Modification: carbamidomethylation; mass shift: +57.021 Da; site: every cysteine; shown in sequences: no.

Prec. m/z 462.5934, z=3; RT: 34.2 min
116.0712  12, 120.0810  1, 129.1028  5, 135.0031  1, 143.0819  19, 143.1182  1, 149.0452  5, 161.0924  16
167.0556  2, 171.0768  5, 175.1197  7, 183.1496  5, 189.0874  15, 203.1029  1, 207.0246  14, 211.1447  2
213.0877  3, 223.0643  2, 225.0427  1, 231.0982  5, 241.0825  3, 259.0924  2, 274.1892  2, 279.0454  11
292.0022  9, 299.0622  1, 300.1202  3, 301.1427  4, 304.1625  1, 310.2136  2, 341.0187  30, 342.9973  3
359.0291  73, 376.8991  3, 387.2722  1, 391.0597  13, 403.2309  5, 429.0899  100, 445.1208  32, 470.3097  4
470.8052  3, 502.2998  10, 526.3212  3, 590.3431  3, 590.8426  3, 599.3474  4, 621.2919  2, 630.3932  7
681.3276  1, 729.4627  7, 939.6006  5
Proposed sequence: STEEPIVKVVER (99%)
Formula: C60H104N16O21
Share of listed intensity explained: 20%
Bond coverage: 8 of 11
From protein: Cullin-3 (CUL3, Q13618)
Position in protein: 255-266
Taxon: Homo sapiens
Precursor neutral mass: 1384.758 Da
Fragment assignments: a2 (161.0924); b2-H2O (171.0768); y1 (175.1197); b2 (189.0874); b3-H2O (300.1202); y2 (304.1625); int(PIV) (310.2136); y3 (403.2309); y4 (502.2998); y10-H2O^2+ (590.3431); y10-H2O^2+ isotope (590.8426); y10^2+ (599.3474); y5 (630.3932); y6 (729.4627); y8 (939.6006)

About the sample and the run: The sample under study is from Homo sapiens. Digestion was done with trypsin. Ions fragmented via HCD.